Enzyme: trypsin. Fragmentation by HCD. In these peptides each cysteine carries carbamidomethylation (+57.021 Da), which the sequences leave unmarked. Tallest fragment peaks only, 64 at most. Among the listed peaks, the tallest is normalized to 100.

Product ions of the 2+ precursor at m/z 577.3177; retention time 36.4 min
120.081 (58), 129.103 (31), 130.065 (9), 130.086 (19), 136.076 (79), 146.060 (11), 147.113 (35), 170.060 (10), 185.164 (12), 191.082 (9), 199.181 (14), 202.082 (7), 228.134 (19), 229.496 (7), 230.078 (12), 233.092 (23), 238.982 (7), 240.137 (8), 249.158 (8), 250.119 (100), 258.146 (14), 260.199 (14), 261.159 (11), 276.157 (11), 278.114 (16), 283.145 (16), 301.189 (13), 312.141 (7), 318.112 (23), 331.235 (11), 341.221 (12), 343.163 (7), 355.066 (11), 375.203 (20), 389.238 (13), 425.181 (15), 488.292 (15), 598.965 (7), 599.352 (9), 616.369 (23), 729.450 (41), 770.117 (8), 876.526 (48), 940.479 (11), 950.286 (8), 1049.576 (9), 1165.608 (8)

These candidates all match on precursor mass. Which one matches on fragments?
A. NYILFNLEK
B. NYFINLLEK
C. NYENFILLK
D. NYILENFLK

Final answer: B, NYFINLLEK. Counting the matched b and y ions gives 5 for A, 8 for B, 4 for C and 5 for D.

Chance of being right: 99%
Assignments: 120.081 imm(F), 129.103 y1-18, 130.086 y1-17, 136.076 imm(Y), 147.113 y1, 228.134 int. IN, 250.119 a2, 258.146 y2-18, 261.159 int. FI, 276.157 y2, 278.114 b2, 341.221 int. INL, 375.203 int. FIN, 389.238 y3, 425.181 b3, 599.352 y5-17, 616.369 y5, 729.450 y6, 876.526 y7